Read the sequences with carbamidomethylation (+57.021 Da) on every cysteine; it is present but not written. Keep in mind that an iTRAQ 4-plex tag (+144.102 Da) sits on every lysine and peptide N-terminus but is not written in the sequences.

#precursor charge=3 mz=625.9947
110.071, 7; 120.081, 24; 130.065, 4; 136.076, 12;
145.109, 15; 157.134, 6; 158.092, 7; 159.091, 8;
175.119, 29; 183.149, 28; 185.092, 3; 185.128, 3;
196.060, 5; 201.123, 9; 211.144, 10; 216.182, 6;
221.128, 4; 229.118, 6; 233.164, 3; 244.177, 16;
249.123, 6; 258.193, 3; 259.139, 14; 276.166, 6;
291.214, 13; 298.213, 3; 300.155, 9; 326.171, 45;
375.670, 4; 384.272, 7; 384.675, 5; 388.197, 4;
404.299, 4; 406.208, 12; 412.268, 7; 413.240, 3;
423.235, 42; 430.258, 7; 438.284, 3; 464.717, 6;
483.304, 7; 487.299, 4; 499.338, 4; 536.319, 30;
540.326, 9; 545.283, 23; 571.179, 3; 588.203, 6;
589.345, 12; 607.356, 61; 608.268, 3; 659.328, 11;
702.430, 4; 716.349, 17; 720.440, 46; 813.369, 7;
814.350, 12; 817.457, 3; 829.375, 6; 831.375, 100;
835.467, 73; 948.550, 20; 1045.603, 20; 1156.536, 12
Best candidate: VWDNGDPLDIALFTR
Estimated confidence: 99%
Modifications: only the fixed ones
Formula: C83[13C]3H130N21[15N]O25
Calculated monoisotopic mass: 1874.9648 Da
Explained intensity: 85%
Bond coverage: 14 of 14
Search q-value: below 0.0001
From protein: Flavin-containing monooxygenase (Gm4846, B2RWH8)
Position in protein: 225-239
Neutral mass: 1874.962 Da
Order not shown by the fragments: none
Fragment matches: 120.081 = F immonium, 145.109 = whole tag, 157.134 = int(IA-CO), 158.092 = y1-NH3, 159.091 = W immonium, 175.119 = y1, 183.149 = int(PL-CO), 185.128 = int(IA), 201.123 = int(LD-CO), 211.144 = int(PL), 216.182 = a1, 221.128 = int(FT-CO), 229.118 = int(LD), 244.177 = b1, 249.123 = int(FT), 259.139 = y2-NH3, 276.166 = y2, 298.213 = int(IAL), 300.155 = int(DIA), 326.171 = int(DPL), 406.208 = y3-NH3, 413.240 = int(LDIA), 423.235 = y3, 430.258 = b2, 536.319 = y4, 545.283 = b3, 589.345 = y5-H2O, 607.356 = y5, 659.328 = b4, 702.430 = y6-H2O, 716.349 = b5, 720.440 = y6, 813.369 = b6-H2O, 814.350 = b6-NH3, 817.457 = y7-H2O, 831.375 = b6, 835.467 = y7, 948.550 = y8, 1045.603 = y9, 1156.536 = b9

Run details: The biological material was derived from Mus musculus. Sample conditions: material: sperm; itraq mix: Cmtm4 knockout and wild type. The peptides come from proteins digested with trypsin. Which instrument? Q Exactive.